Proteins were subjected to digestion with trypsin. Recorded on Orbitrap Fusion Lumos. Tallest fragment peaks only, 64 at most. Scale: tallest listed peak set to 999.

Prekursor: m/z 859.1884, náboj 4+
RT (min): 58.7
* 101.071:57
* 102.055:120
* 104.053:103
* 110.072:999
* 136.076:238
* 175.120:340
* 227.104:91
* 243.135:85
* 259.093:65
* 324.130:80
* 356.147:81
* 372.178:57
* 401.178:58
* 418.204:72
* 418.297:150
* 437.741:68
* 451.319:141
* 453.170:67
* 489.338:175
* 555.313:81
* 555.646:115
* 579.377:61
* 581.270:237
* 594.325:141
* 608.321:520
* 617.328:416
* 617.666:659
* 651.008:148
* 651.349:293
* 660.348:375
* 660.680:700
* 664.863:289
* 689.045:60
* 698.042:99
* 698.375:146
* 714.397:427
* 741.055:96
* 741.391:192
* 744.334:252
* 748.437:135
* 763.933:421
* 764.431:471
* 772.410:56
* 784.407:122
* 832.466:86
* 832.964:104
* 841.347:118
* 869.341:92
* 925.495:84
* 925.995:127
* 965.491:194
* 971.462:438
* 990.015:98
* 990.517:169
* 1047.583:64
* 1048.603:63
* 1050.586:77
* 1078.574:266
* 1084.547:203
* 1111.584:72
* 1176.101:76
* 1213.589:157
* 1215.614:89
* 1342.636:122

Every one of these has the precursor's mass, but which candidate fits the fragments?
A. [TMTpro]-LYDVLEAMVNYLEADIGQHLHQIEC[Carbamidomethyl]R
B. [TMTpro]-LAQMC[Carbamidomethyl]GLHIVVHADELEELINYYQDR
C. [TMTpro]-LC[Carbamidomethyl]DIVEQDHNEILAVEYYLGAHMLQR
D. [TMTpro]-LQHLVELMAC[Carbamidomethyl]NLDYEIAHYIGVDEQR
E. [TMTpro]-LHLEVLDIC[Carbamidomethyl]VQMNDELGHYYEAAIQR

It is B, [TMTpro]-LAQMC[Carbamidomethyl]GLHIVVHADELEELINYYQDR.

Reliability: 0.99
Annotated peaks: 101.071 imm Q; 102.055 imm E; 104.053 imm M; 110.072 imm H; 136.076 imm Y; 175.120 y1; 243.135 int(EL); 259.093 int(EE); 324.130 int(HAD); 372.178 int(ELE); 401.178 y3-NH3; 418.204 y3; 418.297 b1; 489.338 b2; 555.313 b12^3; 555.646 b12^3 M+1; 581.270 y4; 608.321 b8^2; 617.328 b14^3; 617.666 b14^3 M+1; 660.348 b15^3; 660.680 b15^3 M+1; 664.863 b9^2; 698.042 b16^3; 698.375 b16^3 M+1; 714.397 b10^2; 741.055 b17^3; 741.391 b17^3 M+1; 744.334 y5; 748.437 b4; 763.933 b11^2; 764.431 b11^2 M+1; 832.466 b12^2; 832.964 b12^2 M+1; 841.347 y6-NH3; 925.495 b14^2; 925.995 b14^2 M+1; 965.491 b6; 971.462 y7; 990.015 b15^2; 990.517 b15^2 M+1; 1050.586 a7; 1078.574 b7; 1084.547 y8; 1213.589 y9; 1342.636 y10